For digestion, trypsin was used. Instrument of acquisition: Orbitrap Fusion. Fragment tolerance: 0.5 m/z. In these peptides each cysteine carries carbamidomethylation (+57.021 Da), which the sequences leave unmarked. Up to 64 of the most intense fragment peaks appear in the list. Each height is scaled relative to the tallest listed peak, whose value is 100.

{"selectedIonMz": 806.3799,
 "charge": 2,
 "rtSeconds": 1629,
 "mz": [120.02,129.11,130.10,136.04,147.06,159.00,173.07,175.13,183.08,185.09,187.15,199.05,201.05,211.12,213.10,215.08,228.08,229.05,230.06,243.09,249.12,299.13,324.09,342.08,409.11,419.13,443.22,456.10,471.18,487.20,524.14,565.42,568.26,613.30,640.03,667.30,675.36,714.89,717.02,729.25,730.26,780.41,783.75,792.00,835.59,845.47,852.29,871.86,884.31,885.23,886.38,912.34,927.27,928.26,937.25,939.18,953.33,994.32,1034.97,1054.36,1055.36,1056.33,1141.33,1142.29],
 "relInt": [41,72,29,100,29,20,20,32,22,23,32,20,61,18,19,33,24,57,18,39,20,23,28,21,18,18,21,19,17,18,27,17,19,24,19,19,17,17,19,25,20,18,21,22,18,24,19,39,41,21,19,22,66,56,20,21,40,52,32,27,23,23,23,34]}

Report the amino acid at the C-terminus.
Lysine, written K.

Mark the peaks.
* 147.06 = y1 +K
* 409.11 = y3 +FD
* 524.14 = y4 +D
* 937.25 = y8
* 994.32 = y9 +G
* 1141.33 = y10 +F
* 229.05 = b2 +EV
* 342.08 = b3 +I
* 471.18 = b4 +E
* 675.36 = b6 +FG
* 129.11 = y1-H2O
* 211.12 = b2-H2O
* 324.09 = b3-H2O
* 201.05 = a2
* 443.22 = a4
* 120.02 = immonium F

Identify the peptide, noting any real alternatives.
EVIEFGGENIDFDK
P(correct): 99%

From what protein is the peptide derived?
GEO08380p1 (RPA3, Q9VYW3, Drosophila melanogaster), residues 79 to 92.

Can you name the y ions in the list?
y1, y3, y4, y8, y9 and y10.